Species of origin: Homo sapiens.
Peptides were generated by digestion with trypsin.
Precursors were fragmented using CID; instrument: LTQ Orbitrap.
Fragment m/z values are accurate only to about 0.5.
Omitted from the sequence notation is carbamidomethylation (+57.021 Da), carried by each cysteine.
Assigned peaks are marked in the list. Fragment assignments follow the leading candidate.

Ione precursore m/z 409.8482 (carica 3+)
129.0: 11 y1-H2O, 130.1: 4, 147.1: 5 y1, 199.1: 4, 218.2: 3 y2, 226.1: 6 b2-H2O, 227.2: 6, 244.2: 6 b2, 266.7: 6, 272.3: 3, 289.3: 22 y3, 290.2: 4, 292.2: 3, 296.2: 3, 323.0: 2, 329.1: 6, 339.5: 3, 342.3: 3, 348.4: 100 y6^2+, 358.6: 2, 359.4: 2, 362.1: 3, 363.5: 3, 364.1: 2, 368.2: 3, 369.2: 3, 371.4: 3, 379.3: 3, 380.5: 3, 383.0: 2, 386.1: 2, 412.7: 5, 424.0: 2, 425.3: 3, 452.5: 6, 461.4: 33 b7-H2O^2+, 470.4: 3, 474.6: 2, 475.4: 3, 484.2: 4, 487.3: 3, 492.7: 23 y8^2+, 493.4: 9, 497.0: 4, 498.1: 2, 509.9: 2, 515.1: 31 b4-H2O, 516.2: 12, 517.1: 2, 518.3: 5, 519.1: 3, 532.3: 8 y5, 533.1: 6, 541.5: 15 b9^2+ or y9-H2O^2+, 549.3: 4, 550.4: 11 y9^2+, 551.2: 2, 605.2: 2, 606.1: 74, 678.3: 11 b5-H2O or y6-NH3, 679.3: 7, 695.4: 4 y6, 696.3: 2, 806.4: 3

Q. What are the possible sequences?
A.
- QDCEYKDAAK - very strong, 99%